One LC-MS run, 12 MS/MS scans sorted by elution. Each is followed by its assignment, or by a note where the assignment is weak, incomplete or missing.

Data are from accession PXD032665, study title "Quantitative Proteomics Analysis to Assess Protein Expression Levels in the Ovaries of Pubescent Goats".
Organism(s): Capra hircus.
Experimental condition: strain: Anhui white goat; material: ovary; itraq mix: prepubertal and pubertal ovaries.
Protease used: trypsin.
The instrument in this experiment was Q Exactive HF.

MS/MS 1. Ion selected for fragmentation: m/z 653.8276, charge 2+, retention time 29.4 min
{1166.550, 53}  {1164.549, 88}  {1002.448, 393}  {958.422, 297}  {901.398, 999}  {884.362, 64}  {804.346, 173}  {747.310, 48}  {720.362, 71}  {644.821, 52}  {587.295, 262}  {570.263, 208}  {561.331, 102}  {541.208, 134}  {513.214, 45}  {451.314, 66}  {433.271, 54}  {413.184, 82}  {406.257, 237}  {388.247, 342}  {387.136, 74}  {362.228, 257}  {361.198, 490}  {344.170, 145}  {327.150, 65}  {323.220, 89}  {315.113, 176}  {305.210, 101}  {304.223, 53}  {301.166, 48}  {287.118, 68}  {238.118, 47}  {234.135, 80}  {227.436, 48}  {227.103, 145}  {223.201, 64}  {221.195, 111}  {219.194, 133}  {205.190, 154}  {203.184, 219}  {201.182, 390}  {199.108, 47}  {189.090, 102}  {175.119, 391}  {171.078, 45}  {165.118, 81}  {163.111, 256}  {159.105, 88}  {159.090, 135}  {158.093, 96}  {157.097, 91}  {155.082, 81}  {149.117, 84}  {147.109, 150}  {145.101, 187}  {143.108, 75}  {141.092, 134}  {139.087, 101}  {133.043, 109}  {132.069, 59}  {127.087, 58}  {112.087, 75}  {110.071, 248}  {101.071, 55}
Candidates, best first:
  [+304.2054]-TPGC[+57.0215]PEWR, 99%
Ion assignments: Imm-R-NH3 = 112.087; Imm-C(cam) = 133.043; y1-NH3 = 158.093; Imm-W = 159.090; y1 = 175.119; whole tag = 305.210; internal PGC[+57.0215] = 315.113; y2-NH3 = 344.170; y2 = 361.198; internal C[+57.0215]PE = 387.136; b1 = 406.257; internal PEW = 413.184; internal PGC[+57.0215]PE = 541.208; y4-NH3 = 570.263; y4 = 587.295; parent-H2O^2 = 644.821; b4 = 720.362; y5 = 747.310; y6 = 804.346; y7-NH3 = 884.362; y7 = 901.398

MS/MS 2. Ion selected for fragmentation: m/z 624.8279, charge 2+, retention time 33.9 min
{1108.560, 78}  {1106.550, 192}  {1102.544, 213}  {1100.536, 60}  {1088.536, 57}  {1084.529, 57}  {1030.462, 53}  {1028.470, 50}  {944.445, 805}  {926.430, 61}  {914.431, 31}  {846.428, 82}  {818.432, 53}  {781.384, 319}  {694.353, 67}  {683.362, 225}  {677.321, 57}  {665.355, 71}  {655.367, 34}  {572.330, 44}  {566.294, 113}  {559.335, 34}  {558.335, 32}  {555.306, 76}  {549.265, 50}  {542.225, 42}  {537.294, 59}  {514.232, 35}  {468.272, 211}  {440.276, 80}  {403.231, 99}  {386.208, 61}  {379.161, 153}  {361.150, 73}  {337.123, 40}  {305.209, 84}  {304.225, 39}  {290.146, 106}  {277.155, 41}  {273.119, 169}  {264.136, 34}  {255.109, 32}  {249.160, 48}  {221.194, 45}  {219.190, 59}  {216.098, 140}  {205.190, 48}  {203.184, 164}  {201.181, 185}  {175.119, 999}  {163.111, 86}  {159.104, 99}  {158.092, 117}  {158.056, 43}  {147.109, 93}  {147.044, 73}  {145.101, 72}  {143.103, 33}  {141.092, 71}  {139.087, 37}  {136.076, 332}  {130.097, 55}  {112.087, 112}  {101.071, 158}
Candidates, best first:
  [+304.2054]-YSQYLDR, 99%
Ion assignments: Imm-Q = 101.071; Imm-R-NH3 = 112.087; Imm-Y = 136.076; y1-NH3 = 158.092; y1 = 175.119; internal SQ = 216.098; internal YL-CO = 249.160; y2-NH3 = 273.119; internal YL = 277.155; y2 = 290.146; internal SQY-H2O = 361.150; internal SQY = 379.161; y3-NH3 = 386.208; y3 = 403.231; a1 = 440.276; b1 = 468.272; b2-H2O = 537.294; y4-NH3 = 549.265; b2 = 555.306; y4 = 566.294; a3 = 655.367; b3-H2O = 665.355; y5-NH3 = 677.321; b3 = 683.362; y5 = 694.353; y6 = 781.384; a4 = 818.432; b4 = 846.428

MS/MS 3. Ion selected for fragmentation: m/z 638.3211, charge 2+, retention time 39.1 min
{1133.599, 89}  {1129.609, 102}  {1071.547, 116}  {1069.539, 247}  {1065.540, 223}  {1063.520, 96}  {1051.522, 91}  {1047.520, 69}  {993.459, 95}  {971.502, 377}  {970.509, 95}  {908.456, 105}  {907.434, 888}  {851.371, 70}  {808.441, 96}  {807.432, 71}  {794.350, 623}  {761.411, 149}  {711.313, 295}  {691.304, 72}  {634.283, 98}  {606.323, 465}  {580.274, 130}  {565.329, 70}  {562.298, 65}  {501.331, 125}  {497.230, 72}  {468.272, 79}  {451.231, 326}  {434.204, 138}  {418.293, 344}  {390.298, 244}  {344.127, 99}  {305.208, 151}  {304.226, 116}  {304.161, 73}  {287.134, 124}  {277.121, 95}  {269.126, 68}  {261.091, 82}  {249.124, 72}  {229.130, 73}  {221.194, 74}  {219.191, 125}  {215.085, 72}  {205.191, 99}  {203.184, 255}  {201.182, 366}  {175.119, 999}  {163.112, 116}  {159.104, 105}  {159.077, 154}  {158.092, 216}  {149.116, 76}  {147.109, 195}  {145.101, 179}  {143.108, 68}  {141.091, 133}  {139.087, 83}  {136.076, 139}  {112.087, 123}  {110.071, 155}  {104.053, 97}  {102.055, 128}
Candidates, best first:
  [+304.2054]-IM[+15.9949]MEFER, 99%
Ion assignments: Imm-E = 102.055; Imm-M = 104.053; Imm-R-NH3 = 112.087; y1-NH3 = 158.092; y1 = 175.119; y2-NH3 = 287.134; y2 = 304.161; a1 = 390.298; b1 = 418.293; y3-NH3 = 434.204; y3 = 451.231; b2-CH4SO = 501.331; b2 = 565.329; y4 = 580.274; parent-CH4SO^2 = 606.323; y5 = 711.313; b4-CH4SO = 761.411; y6-CH4SO = 794.350

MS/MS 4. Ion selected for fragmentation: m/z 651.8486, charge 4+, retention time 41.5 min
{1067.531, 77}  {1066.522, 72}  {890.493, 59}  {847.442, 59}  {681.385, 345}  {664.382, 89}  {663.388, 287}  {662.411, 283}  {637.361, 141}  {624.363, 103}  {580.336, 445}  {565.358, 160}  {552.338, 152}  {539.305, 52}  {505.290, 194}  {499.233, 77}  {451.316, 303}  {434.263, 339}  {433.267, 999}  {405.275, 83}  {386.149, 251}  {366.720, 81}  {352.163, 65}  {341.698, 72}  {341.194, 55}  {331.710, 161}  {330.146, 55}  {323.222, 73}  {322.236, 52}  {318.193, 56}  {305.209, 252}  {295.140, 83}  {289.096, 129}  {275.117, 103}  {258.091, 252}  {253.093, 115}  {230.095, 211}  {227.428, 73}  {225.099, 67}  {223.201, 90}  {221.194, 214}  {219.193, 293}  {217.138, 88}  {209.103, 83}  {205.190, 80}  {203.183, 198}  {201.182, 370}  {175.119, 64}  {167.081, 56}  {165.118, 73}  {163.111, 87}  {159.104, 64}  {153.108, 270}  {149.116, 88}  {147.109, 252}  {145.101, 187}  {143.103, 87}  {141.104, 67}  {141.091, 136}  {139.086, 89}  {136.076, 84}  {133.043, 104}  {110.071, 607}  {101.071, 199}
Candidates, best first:
  [+304.2054]-QFTPC[+57.0215]QLLVDHANNPNK[+304.2054], 99%
Ion assignments: Imm-Q = 101.071; Imm-H = 110.071; Imm-C(cam) = 133.043; whole tag = 305.209; y3^2 = 331.710; internal PC[+57.0215]Q = 386.149; a1 = 405.275; b1 = 433.267; y1 = 451.316; internal PC[+57.0215]QL = 499.233; a2 = 552.338; y2 = 565.358; b2 = 580.336; y3 = 662.411; b3 = 681.385; y5 = 890.493; b6 = 1066.522; b6 M+1 = 1067.531

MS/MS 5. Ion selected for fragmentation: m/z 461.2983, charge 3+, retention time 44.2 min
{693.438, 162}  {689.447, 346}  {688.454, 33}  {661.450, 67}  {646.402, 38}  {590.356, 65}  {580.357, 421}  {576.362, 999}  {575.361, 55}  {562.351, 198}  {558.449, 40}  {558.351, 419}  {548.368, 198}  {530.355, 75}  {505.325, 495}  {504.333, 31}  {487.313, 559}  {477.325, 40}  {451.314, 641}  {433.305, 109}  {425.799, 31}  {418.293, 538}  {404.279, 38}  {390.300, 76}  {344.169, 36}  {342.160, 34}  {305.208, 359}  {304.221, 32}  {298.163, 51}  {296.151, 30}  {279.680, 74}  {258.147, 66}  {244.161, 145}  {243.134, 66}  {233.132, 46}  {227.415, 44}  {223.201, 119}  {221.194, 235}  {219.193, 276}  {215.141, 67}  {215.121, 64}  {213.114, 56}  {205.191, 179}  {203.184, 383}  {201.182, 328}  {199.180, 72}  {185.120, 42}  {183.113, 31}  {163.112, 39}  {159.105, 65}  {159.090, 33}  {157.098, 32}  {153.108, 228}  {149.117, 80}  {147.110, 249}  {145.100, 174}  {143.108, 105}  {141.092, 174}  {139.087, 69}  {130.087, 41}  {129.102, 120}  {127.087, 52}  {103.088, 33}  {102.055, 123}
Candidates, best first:
  [+304.2054]-ISALLEK[+304.2054], 65%
  [+304.2054]-ISAIIEK[+304.2054], 35%
Mass alone cannot separate the I and L versions.
Ion assignments, assuming the first: Imm-E = 102.055; internal LE = 243.134; whole tag = 305.208; a1 = 390.300; b1 = 418.293; y1-H2O = 433.305; y1 = 451.314; a2 = 477.325; b2-H2O = 487.313; b2 = 505.325; a3 = 548.368; b3-H2O = 558.351; y2-H2O = 562.351; b3 = 576.362; y2 = 580.357; a4 = 661.450; b4 = 689.447; y3 = 693.438

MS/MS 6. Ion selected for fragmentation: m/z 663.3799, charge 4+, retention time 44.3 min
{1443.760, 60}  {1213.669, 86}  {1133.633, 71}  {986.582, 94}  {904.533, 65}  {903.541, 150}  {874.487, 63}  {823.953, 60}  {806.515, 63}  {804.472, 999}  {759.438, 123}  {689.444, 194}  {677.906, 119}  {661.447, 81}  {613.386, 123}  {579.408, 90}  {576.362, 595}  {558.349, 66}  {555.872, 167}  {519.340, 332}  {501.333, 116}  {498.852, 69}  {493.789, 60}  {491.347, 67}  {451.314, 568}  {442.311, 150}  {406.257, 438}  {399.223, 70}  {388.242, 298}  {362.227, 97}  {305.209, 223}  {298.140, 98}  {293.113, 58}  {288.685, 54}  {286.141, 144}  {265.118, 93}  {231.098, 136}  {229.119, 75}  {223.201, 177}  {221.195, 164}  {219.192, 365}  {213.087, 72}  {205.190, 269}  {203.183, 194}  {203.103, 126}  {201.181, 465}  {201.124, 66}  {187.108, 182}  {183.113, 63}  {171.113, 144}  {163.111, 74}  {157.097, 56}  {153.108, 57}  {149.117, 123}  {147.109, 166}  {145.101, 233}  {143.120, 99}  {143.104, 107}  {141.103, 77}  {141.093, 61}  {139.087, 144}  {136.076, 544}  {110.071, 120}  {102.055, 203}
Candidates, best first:
  [+304.2054]-TIGLDVTEYEDNLK[+304.2054]K[+304.2054], 99%
Ion assignments: Imm-E = 102.055; Imm-Y = 136.076; internal IG = 171.113; internal TE-CO = 203.103; internal TE-H2O = 213.087; internal TE = 231.098; internal EY-CO = 265.118; internal EY = 293.113; whole tag = 305.209; internal IGLD = 399.223; b1 = 406.257; y2^2 = 442.311; y1 = 451.314; a2 = 491.347; y3^2 = 498.852; b2-H2O = 501.333; b2 = 519.340; y4^2 = 555.872; b3-H2O = 558.349; b3 = 576.362; y5^2 = 613.386; a4 = 661.447; y6^2 = 677.906; b4 = 689.444; y7^2 = 759.438; b5 = 804.472; y8^2 = 823.953; y9^2 = 874.487; b6 = 903.541; b7-H2O = 986.582; b8 = 1133.633

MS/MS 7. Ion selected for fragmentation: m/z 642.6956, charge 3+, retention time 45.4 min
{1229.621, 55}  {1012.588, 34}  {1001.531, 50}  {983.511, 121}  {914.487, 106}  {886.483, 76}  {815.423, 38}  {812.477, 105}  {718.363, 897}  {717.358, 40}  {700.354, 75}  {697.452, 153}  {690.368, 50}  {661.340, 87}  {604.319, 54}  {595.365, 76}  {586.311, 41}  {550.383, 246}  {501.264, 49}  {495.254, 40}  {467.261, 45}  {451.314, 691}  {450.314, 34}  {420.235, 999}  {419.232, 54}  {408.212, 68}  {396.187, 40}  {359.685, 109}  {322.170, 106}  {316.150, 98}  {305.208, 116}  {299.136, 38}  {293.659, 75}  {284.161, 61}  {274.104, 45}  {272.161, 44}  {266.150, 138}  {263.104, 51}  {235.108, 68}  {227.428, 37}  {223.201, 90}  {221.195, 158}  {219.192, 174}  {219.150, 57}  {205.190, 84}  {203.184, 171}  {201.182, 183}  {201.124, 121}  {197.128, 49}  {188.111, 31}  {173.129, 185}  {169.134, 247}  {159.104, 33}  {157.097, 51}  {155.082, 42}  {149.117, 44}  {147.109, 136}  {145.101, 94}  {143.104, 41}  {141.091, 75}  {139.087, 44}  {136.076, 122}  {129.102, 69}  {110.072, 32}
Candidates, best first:
  [+304.2054]-DPSGGPVSLDFVK[+304.2054], 99%
Ion assignments: internal GP = 155.082; internal PV-CO = 169.134; internal SL-CO = 173.129; internal PV = 197.128; internal SL = 201.124; internal PVS-H2O = 266.150; internal PVS = 284.161; internal PSGG = 299.136; internal SLD = 316.150; internal PSGGP = 396.187; b1 = 420.235; y1 = 451.314; internal PSGGPV = 495.254; y2 = 550.383; b3-H2O = 586.311; b3 = 604.319; b4 = 661.340; a5 = 690.368; y3 = 697.452; b5-H2O = 700.354; b5 = 718.363; y4 = 812.477; b6 = 815.423; a7 = 886.483; b7 = 914.487; b8-H2O = 983.511; b8 = 1001.531; y6 = 1012.588; b10 = 1229.621

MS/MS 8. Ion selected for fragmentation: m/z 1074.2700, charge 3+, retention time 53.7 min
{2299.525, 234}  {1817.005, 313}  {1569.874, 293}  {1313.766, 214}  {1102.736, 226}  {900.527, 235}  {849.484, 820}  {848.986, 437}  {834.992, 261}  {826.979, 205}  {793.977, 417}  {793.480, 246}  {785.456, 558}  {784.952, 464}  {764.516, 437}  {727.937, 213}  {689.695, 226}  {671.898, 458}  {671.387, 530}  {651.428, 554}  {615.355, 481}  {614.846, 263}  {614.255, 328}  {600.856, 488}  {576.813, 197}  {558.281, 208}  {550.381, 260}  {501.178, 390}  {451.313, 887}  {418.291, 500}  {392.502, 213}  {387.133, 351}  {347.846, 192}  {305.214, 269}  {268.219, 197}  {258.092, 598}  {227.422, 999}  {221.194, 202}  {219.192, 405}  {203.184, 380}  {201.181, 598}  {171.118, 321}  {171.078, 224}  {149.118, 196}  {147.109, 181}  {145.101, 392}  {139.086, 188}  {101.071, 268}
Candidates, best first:
  [+304.2054]-LSQERPNVLLNQFPC[+57.0215]ENLLTVK[+304.2054], 90%
Ion assignments: Imm-Q = 101.071; internal PC[+57.0215]E = 387.133; b1 = 418.291; y1 = 451.313; y2 = 550.381; internal PC[+57.0215]ENL = 614.255; b8^2 = 614.846; y3 = 651.428; b9^2 = 671.387; b10^2 = 727.937; y4 = 764.516; b11^2 = 784.952; b11^2 M+1 = 785.456; b12^2 = 848.986; b12^2 M+1 = 849.484; b5-H2O = 900.527

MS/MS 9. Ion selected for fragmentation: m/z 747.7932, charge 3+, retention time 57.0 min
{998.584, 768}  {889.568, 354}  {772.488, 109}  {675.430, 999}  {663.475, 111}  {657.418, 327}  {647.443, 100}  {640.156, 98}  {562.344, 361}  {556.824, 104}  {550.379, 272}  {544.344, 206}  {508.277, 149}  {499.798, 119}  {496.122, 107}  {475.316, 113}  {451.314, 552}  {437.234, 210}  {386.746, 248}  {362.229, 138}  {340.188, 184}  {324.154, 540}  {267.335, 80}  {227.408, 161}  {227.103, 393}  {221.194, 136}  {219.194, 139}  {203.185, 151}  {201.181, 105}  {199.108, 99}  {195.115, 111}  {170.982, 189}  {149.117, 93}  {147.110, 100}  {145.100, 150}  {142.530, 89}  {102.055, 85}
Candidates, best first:
  [+304.2054]-GLSLPPEIAAVPELVK[+304.2054], 99%
Ion assignments: Imm-E = 102.055; internal PE-CO = 199.108; internal PE = 227.103; internal PPE = 324.154; internal PEI = 340.188; b1 = 362.229; internal LPPE = 437.234; y1 = 451.314; b2 = 475.316; internal PPEIA = 508.277; b3-H2O = 544.344; y2 = 550.379; b3 = 562.344; b4-H2O = 657.418; y3 = 663.475; b4 = 675.430; b5 = 772.488; y5 = 889.568; b7 = 998.584

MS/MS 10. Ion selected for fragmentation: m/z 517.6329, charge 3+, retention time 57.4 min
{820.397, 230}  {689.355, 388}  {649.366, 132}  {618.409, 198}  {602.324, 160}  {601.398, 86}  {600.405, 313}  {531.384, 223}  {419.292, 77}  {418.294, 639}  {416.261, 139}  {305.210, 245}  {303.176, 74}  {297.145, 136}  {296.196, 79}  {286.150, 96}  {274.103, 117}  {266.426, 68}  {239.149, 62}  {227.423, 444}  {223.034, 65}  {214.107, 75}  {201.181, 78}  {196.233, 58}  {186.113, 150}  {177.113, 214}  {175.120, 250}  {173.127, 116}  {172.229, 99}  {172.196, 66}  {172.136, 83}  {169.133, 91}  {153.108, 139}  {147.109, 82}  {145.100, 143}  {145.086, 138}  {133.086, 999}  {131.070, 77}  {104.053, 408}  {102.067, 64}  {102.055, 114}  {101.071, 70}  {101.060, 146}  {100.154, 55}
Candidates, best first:
  [+304.2054]-LISLMSGELQR, 99%
Ion assignments: Imm-Q = 101.071; Imm-E = 102.055; Imm-M = 104.053; y1 = 175.120; internal SGE = 274.103; y2-NH3 = 286.150; y2 = 303.176; whole tag = 305.210; y3 = 416.261; b1 = 418.294; b2 = 531.384; b3-H2O = 600.405; y5 = 602.324; b3 = 618.409; y6 = 689.355; y7 = 820.397

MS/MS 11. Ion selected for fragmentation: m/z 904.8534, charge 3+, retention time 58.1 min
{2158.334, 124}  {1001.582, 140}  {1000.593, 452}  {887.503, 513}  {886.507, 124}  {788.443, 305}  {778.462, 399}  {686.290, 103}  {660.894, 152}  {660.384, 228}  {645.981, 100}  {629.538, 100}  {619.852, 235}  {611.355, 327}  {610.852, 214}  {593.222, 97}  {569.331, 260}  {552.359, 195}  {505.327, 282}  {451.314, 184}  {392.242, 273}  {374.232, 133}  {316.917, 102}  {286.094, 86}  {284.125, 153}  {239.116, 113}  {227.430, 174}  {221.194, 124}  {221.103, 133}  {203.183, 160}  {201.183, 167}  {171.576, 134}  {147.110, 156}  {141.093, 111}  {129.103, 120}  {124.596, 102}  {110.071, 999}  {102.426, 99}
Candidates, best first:
  [+304.2054]-SLPADVIHTVIENLQPETK[+304.2054], 99%
Ion assignments: Imm-H = 110.071; b1 = 392.242; y1 = 451.314; b2 = 505.327; y2 = 552.359; b8^2 = 569.331; b9-H2O^2 = 610.852; b9^2 = 619.852; b10-H2O^2 = 660.384; y4 = 778.462; b5 = 788.443; b6 = 887.503; b7 = 1000.593; y6-H2O = 1001.582

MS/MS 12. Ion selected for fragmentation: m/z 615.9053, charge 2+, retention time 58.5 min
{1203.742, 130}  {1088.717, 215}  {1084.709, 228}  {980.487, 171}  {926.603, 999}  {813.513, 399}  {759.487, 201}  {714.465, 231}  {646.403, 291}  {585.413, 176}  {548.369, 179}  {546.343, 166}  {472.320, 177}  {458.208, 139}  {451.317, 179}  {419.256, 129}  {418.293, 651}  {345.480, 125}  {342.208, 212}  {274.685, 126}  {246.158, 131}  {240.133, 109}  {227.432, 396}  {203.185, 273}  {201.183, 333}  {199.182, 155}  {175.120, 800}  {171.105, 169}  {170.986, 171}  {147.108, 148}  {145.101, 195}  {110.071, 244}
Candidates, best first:
  [+304.2054]-LVELLIAR, 50%
  [+304.2054]-IVELLLAR, 50%
Mass alone cannot separate the I and L versions.
Ion assignments, assuming the first: y1 = 175.120; y2 = 246.158; y3-NH3 = 342.208; b1 = 418.293; y4 = 472.320; b3 = 646.403; b4 = 759.487; y7 = 813.513